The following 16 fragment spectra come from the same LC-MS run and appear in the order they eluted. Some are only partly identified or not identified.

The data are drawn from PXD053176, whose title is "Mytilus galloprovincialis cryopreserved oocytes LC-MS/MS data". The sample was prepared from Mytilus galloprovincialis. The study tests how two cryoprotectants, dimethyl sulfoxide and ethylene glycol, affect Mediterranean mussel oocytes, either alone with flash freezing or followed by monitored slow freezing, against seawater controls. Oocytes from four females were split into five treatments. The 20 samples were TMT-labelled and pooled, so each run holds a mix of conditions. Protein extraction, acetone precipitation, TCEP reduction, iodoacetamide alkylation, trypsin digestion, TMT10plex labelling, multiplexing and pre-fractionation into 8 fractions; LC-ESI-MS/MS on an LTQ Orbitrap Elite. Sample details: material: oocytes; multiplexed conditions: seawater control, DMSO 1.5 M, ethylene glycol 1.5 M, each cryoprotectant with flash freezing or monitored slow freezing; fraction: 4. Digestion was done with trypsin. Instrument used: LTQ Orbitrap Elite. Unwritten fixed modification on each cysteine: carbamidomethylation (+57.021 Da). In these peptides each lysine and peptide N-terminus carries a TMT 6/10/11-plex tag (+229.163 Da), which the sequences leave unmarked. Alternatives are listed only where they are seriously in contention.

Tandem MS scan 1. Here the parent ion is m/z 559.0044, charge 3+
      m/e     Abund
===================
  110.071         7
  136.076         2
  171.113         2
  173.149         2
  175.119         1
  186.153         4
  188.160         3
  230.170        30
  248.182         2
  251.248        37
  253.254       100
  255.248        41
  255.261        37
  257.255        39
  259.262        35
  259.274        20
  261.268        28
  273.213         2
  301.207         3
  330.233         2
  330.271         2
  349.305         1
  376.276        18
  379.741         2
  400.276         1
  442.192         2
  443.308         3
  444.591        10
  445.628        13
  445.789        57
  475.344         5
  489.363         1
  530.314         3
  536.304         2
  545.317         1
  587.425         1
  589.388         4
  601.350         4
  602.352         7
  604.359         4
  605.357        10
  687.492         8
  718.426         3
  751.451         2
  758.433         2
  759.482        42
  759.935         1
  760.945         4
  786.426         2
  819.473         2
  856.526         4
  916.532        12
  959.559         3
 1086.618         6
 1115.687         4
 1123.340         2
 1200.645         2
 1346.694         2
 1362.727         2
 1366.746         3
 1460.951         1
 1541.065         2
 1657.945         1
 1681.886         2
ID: KGDPTENVK
Match confidence: 0.90
Other contenders: none
Calculated monoisotopic mass: 1673.9921 Da
Species: Mytilus galloprovincialis
Neutral mass: 1673.991 Da
Stretches of unproven order: G2-D3
Ions assigned:
b3 759.482
whole tag 230.170
y1 376.276
y6 916.532
b6 1086.618
y2 475.344
y3 589.388
b4 856.526
y4 718.426
y5 819.473
b7 1200.645
b1 587.425

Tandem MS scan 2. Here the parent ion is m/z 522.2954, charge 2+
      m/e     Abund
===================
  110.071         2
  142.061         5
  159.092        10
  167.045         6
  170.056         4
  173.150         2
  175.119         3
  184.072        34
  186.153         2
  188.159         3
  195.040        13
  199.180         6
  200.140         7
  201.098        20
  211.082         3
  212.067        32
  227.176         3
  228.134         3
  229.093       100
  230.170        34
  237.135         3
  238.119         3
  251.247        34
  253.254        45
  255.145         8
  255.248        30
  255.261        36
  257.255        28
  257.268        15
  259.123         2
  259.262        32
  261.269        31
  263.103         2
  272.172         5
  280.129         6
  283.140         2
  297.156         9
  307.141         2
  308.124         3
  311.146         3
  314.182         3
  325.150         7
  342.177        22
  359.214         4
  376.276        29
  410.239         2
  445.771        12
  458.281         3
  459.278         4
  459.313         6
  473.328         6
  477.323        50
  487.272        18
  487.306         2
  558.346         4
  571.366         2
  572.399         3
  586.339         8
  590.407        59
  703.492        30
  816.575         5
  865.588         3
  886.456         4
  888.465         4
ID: GAEVWPR
Match confidence: 0.90
Other contenders: none
Calculated monoisotopic mass: 1042.5763 Da
Species: Mytilus galloprovincialis
Neutral mass: 1042.576 Da
Stretches of unproven order: G1-E3
Ions assigned:
whole tag 230.170
b3 487.272
immonium W 159.092
b4 586.339
y2-NH3 255.145
y2 272.172
a4 558.346
a3 459.278
y1 175.119

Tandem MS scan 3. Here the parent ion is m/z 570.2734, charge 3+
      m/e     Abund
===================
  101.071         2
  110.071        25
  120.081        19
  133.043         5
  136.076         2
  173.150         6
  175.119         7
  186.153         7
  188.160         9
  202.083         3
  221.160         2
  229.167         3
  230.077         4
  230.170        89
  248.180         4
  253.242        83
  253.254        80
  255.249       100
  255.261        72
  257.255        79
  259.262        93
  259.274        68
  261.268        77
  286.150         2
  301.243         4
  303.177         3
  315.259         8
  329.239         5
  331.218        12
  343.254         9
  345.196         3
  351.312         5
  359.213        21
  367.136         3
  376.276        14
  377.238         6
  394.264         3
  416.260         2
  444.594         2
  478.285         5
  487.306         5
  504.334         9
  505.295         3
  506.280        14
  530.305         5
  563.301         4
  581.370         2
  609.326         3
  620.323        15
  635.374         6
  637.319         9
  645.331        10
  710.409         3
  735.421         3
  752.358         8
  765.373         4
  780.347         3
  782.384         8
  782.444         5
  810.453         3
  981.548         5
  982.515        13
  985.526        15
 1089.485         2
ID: FQDCFHDNIQR
Match confidence: 0.90
Other contenders: none
Calculated monoisotopic mass: 1707.7990 Da
Species: Mytilus galloprovincialis
Neutral mass: 1707.798 Da
Stretches of unproven order: none
Ions assigned:
whole tag 230.170
immonium H 110.071
immonium F 120.081
b3 620.323
y5 645.331
y6 782.384
a4 752.358
y1 175.119
b1 377.238
immonium C(cam) 133.043
y4 530.305
y6-NH3 765.373
b2 505.295
b4 780.347
y2 303.177
y3 416.260
immonium Q 101.071
y2-NH3 286.150
y8 1089.485

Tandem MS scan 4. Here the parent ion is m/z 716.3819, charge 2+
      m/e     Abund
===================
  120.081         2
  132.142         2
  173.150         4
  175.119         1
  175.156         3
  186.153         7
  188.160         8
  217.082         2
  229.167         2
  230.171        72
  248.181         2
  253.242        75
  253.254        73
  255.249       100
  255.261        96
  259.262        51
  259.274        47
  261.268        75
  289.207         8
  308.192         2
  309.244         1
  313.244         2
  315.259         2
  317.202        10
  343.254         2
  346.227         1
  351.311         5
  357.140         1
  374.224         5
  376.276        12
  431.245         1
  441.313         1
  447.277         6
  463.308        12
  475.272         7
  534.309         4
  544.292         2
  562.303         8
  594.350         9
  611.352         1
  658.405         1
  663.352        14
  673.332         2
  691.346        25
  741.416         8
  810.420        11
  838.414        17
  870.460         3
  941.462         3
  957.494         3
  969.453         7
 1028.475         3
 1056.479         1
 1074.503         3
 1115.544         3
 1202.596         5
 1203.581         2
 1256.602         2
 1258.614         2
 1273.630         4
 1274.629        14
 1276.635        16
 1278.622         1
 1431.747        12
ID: SGTSEFMSK
Match confidence: 0.99
Other contenders: none
Calculated monoisotopic mass: 1430.7481 Da
Neutral mass: 1430.749 Da
Stretches of unproven order: none
Ions assigned:
whole tag 230.171
b5 691.346
b6 838.414
a5 663.352
parent 1431.747
y1 376.276
y2 463.308
a6 810.420
b1 317.202
y3 594.350
y4 741.416
b4 562.303
a1 289.207
b7 969.453
b3 475.272
a3 447.277
b2 374.224
a4 534.309
y6 957.494
a7 941.462
y5 870.460
b5-H2O 673.332
immonium F 120.081
b4-H2O 544.292
b8 1056.479
a2 346.227

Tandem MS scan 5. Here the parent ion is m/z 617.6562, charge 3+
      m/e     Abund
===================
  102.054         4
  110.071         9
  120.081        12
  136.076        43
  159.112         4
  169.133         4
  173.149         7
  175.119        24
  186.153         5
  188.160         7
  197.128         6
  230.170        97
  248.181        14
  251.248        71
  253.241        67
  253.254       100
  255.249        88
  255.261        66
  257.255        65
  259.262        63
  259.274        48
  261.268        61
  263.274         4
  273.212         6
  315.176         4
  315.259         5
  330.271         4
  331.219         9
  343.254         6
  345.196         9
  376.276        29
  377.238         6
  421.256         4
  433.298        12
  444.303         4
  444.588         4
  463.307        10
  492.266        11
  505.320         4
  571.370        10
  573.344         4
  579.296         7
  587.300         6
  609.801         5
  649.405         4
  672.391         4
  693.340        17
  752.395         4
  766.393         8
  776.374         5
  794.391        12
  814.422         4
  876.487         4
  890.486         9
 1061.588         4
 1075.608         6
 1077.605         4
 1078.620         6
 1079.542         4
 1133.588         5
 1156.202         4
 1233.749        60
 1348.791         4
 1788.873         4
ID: FDSNTYSSASVSK
Match confidence: 0.90
Other contenders: none
Calculated monoisotopic mass: 1849.9464 Da
Neutral mass: 1849.947 Da
Stretches of unproven order: Y6-A9, S10-V11
Ions assigned:
whole tag 230.170
immonium Y 136.076
y1 376.276
b4 693.340
b5 794.391
immonium F 120.081
b2 492.266
y2 463.307
a5 766.393
b3 579.296
b1 377.238
b5-H2O 776.374
y7-H2O 876.487
y4 649.405

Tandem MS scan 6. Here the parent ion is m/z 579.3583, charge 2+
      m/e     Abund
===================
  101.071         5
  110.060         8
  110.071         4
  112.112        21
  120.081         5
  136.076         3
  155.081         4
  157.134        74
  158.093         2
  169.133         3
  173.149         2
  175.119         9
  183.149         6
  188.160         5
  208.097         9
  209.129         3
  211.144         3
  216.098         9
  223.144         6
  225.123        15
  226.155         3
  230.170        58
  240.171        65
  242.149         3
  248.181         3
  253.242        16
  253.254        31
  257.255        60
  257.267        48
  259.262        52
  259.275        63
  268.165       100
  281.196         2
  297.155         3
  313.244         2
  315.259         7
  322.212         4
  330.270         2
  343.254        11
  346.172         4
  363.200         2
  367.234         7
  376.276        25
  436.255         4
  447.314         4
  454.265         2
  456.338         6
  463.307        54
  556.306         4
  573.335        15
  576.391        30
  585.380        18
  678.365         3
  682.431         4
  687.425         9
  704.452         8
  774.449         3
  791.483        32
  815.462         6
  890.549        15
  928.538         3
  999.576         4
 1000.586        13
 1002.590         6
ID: IIEPITSR
Match confidence: 0.90
Other contenders: none
Calculated monoisotopic mass: 1156.7019 Da
Species: Mytilus galloprovincialis
Neutral mass: 1156.702 Da
Stretches of unproven order: T6-S7
Ions assigned:
whole tag 230.170
b3 585.380
y5 573.335
b1 343.254
y1 175.119
a1 315.259
b2 456.338
y7 815.462
y5-NH3 556.306
y3-NH3 346.172
b4 682.431
y1-NH3 158.093
y3 363.200

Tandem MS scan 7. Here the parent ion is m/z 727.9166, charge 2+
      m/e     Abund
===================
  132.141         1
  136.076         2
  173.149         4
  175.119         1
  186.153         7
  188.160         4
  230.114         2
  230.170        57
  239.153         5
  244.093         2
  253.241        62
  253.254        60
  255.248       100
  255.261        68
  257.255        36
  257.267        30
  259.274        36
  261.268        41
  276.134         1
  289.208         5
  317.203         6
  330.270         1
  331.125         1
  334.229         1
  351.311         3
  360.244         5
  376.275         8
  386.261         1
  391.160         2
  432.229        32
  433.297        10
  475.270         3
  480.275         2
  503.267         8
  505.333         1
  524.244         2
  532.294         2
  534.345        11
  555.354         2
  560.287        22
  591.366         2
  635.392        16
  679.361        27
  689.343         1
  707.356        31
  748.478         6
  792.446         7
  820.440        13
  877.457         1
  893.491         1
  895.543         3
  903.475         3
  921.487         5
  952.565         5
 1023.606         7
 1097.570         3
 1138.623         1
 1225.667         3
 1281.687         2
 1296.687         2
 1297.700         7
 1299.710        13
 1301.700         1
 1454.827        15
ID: SDAGFITTGK
Match confidence: 0.99
Other contenders: none
Calculated monoisotopic mass: 1453.8182 Da
Species: Mytilus galloprovincialis
Neutral mass: 1453.819 Da
Stretches of unproven order: none
Ions assigned:
whole tag 230.170
b2 432.229
b5 707.356
a5 679.361
b4 560.287
y4 635.392
parent 1454.827
b6 820.440
y3 534.345
y2 433.297
y1 376.275
b3 503.267
a6 792.446
y8 1023.606
b1 317.203
y5 748.478
b7 921.487
a1 289.208
y7 952.565
b7-H2O 903.475
a3 475.270
y6 895.543
DAG internal 244.093
a4 532.294
DAGF internal 391.160
AGF internal 276.134
y9 1138.623
b5-H2O 689.343
a7 893.491

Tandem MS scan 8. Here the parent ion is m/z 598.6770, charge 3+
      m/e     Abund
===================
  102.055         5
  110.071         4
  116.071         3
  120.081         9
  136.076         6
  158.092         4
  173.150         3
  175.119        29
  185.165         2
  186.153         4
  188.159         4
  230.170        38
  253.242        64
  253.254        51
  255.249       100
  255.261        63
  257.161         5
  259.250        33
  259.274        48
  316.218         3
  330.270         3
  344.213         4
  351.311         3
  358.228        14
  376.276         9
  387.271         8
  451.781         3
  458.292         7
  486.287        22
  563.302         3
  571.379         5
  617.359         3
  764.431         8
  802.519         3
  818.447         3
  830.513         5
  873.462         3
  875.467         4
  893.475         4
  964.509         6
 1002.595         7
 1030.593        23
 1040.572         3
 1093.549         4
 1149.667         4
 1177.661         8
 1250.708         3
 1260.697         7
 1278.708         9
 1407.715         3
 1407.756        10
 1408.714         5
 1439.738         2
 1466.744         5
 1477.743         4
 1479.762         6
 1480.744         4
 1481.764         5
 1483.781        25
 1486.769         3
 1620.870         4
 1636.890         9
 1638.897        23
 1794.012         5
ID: NKEAEFTELVR
Match confidence: 0.99
Other contenders: none
Calculated monoisotopic mass: 1793.0089 Da
Neutral mass: 1793.009 Da
Stretches of unproven order: L9-V10
Ions assigned:
whole tag 230.170
y1 175.119
b5 1030.593
b8 1407.756
immonium F 120.081
b7 1278.708
y6 764.431
b6 1177.661
y3 387.271
a5 1002.595
b7-H2O 1260.697
y8 964.509
y2-NH3 257.161
parent 1794.012
b3 830.513
immonium E 102.055
a6 1149.667
y1-NH3 158.092
y9 1093.549
y7 893.475
b1 344.213
y7-H2O 875.467
a3 802.519
y5 617.359
a7 1250.708
a1 316.218

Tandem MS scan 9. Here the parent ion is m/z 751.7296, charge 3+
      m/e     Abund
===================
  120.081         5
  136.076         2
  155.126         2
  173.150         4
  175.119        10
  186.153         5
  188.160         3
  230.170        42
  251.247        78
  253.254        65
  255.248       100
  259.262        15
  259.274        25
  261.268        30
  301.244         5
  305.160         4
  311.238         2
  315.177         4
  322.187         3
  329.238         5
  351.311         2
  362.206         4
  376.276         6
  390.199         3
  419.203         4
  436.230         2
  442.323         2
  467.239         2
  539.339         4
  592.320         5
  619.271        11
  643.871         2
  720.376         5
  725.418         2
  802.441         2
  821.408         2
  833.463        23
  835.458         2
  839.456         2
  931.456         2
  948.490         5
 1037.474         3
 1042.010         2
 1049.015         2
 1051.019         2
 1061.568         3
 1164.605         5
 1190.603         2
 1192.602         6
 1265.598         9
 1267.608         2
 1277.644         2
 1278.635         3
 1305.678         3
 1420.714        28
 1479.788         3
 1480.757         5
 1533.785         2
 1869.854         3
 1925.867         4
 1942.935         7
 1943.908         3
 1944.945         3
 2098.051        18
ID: CNDKSELEVQGVNFR
Match confidence: 0.90
Other contenders: none
Calculated monoisotopic mass: 2252.1625 Da
Species: Mytilus galloprovincialis
Neutral mass: 2252.167 Da
Stretches of unproven order: N2-D3, E8-V9, G11-V12
Ions assigned:
whole tag 230.170
b3 619.271
y1 175.119
b6 1192.602
y5 592.320
y8 948.490
y6 720.376
a6 1164.605
immonium F 120.081
a1 362.206
y2-NH3 305.160
y3-NH3 419.203
b1 390.199
y9 1061.568
b7 1305.678
y2 322.187
y3 436.230
y11 1277.644
y8-NH3 931.456
b9 1533.785
y10 1190.603

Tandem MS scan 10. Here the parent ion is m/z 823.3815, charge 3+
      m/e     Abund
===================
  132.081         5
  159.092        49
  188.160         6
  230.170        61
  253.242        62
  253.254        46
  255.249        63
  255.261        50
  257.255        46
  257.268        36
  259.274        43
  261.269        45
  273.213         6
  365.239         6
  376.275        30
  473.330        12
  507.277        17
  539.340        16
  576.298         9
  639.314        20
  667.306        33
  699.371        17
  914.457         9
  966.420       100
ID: YNCPSDWVSTDNTCYK
Match confidence: 0.90
Other contenders: none
Calculated monoisotopic mass: 2467.1190 Da
Species: Mytilus galloprovincialis
Neutral mass: 2467.123 Da
Stretches of unproven order: Y1-N2, P4-D6, W7-D11, N12-T13
Ions assigned:
b6 966.420
whole tag 230.170
immonium W 159.092
b3 667.306
y1 376.275
a3 639.314
b2 507.277
y3 699.371
y2 539.340
y5 914.457
a1 365.239

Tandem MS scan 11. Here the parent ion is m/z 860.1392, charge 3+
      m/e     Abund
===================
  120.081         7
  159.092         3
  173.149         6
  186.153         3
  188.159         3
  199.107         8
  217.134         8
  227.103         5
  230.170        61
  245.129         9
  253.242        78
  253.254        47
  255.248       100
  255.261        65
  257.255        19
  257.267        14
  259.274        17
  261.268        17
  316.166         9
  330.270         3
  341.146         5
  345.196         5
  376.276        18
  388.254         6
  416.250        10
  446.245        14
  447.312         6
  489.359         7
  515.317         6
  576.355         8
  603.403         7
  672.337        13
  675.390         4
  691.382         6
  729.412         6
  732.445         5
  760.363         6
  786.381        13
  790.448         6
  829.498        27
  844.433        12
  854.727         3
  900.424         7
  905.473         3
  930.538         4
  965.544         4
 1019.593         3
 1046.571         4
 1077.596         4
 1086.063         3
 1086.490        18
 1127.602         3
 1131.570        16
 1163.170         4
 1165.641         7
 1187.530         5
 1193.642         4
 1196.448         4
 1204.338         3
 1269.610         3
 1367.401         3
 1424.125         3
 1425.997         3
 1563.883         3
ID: WVVDDKFVPEDVDEAK
Match confidence: 0.90
Other contenders: none
Calculated monoisotopic mass: 2577.3935 Da
Species: Mytilus galloprovincialis
Neutral mass: 2577.396 Da
Stretches of unproven order: V3-D4, K6-V8, P9-E10
Ions assigned:
whole tag 230.170
y1 376.276
y8 1131.570
b5 844.433
b1 416.250
y3 576.355
immonium F 120.081
y2 447.312
b2 515.317
y5 790.448
a1 388.254
b4 729.412
y4 691.382
y6 905.473
immonium W 159.092
Likely co-fragmented peptide: DTPENNADTPFAFTPENIK (3+, m/z 860.44): b2 446.245, y2 489.359, y3 603.403, b4 672.337, y4 732.445, b5 786.381, y5 829.498, b6 900.424, b8 1086.490, b9 1187.530

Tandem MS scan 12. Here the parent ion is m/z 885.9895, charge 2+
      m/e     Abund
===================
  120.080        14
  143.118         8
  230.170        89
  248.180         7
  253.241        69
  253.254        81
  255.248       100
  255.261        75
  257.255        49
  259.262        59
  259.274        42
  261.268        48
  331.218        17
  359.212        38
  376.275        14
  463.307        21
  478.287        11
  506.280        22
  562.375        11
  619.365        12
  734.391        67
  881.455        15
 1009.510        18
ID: EFLDFQAEVSK
Match confidence: 0.99
Other contenders: none
Calculated monoisotopic mass: 1769.9605 Da
Species: Mytilus galloprovincialis
Neutral mass: 1769.964 Da
Stretches of unproven order: A7-E8
Ions assigned:
whole tag 230.170
b4 734.391
b1 359.212
b2 506.280
y2 463.307
b6 1009.510
a1 331.218
b5 881.455
immonium F 120.080
y1 376.275
b3 619.365
y3 562.375
a2 478.287

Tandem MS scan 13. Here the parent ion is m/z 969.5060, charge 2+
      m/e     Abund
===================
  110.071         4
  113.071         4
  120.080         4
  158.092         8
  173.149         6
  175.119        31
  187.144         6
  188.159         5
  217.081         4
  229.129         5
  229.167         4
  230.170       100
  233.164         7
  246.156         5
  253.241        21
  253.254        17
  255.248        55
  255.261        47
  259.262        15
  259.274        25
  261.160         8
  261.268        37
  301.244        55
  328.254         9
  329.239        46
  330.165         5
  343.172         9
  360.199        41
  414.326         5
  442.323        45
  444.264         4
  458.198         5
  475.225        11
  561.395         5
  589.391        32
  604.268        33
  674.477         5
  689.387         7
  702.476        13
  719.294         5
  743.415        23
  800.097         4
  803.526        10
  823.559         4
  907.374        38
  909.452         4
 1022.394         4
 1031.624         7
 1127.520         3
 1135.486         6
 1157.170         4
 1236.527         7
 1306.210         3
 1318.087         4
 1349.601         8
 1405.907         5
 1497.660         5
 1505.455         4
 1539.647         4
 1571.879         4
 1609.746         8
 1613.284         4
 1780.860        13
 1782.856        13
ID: VLFITLDTSDEDNAR
Match confidence: 0.99
Other contenders: none
Calculated monoisotopic mass: 1936.9945 Da
Neutral mass: 1936.997 Da
Stretches of unproven order: T8-S9
Ions assigned:
whole tag 230.170
a1 301.244
b1 329.239
b2 442.323
y3 360.199
y8 907.374
y5 604.268
b3 589.391
y1 175.119
b4 702.476
y4 475.225
b5 803.526
y3-NH3 343.172
LF internal 261.160
y1-NH3 158.092
y11 1236.527
LF-CO internal 233.164
b7 1031.624
y10 1135.486
y2 246.156
a3 561.395
y6 719.294
a4 674.477
a2 414.326
TLD internal 330.165
y4-NH3 458.198
y2-NH3 229.129
y9 1022.394
immonium F 120.080
DT internal 217.081

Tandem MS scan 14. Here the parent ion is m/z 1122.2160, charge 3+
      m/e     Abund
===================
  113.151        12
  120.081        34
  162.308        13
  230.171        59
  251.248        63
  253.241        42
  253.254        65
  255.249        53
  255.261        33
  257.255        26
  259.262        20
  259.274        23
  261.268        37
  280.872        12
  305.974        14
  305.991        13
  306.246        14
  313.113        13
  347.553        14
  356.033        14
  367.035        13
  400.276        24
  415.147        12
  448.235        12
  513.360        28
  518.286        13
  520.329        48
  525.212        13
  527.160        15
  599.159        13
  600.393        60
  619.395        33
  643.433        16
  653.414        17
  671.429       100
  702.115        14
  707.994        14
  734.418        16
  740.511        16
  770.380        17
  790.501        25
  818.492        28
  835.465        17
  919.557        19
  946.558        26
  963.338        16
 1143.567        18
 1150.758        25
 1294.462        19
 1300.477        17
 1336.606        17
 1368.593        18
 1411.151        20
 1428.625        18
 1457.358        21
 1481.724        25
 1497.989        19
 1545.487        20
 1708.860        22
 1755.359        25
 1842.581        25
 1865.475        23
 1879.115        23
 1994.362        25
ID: GILSAFQNSMDSLDM(ox)DTEVTETDVSGK
Match confidence: 0.45
Other contenders: GILSAFQNSM(ox)DSLDMDTEVTETDVSGK (0.40)
Too few site-determining ions to place the modification firmly.
Species: Mytilus galloprovincialis
Neutral mass: 3363.626 Da
Ions assigned (first sequence):
b5 671.429
b4 600.393
whole tag 230.171
y3 520.329
immonium F 120.081
y4 619.395
b3 513.360
b6 818.492
b7 946.558
a6 790.501
b2 400.276
b14 1708.860
b5-H2O 653.414
y6 835.465
y5 734.418
a5 643.433

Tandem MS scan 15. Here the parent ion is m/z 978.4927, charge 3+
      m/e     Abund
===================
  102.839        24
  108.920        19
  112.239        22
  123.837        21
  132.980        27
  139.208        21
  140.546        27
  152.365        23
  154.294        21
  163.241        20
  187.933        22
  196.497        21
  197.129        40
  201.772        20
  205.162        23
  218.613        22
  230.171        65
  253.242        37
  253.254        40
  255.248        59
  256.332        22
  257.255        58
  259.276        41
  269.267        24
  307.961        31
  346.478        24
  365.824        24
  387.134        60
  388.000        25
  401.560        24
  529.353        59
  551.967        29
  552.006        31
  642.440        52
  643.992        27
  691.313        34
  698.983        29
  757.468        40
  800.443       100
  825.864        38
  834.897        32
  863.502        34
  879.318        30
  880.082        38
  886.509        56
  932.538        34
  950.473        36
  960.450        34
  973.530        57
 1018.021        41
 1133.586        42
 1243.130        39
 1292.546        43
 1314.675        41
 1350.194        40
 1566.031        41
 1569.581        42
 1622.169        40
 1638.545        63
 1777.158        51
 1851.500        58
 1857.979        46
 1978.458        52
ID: SVLIDESTQATEPECMIPVVLGCR
Match confidence: 0.90
Other contenders: none
Calculated monoisotopic mass: 2932.4547 Da
Species: Mytilus galloprovincialis
Neutral mass: 2932.456 Da
Stretches of unproven order: S1-L3, T8-I17, P18-R24
Ions assigned:
y7 800.443
whole tag 230.171
b3 529.353
b7 973.530
b6 886.509
b4 642.440
b5 757.468

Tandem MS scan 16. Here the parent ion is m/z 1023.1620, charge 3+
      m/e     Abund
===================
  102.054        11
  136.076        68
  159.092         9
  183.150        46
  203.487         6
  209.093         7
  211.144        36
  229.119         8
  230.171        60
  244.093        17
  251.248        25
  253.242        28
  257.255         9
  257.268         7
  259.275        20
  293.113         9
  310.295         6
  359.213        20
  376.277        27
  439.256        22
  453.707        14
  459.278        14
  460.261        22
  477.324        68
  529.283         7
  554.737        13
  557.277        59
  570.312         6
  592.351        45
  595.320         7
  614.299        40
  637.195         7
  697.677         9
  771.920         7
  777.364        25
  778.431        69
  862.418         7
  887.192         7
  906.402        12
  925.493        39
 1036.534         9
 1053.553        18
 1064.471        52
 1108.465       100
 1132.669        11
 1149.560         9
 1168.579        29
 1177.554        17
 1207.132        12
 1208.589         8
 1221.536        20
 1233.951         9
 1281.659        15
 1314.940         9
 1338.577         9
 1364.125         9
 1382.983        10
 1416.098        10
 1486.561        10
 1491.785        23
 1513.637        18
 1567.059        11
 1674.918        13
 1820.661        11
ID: EM(ox)NGYESDLYEPLLDQFWDTK
Match confidence: 0.99
Other contenders: none
Calculated monoisotopic mass: 3066.4574 Da
Species: Mytilus galloprovincialis
Neutral mass: 3066.464 Da
Stretches of unproven order: M2-E11, P12-L13
Ions assigned:
y4 778.431
y2 477.324
immonium Y 136.076
whole tag 230.171
y3 592.351
y5 925.493
y7 1168.579
y1 376.277
y10 1491.785
PLLD internal 439.256
b1 359.213
y6 1053.553
y8 1281.659
immonium E 102.054
immonium W 159.092
y6-NH3 1036.534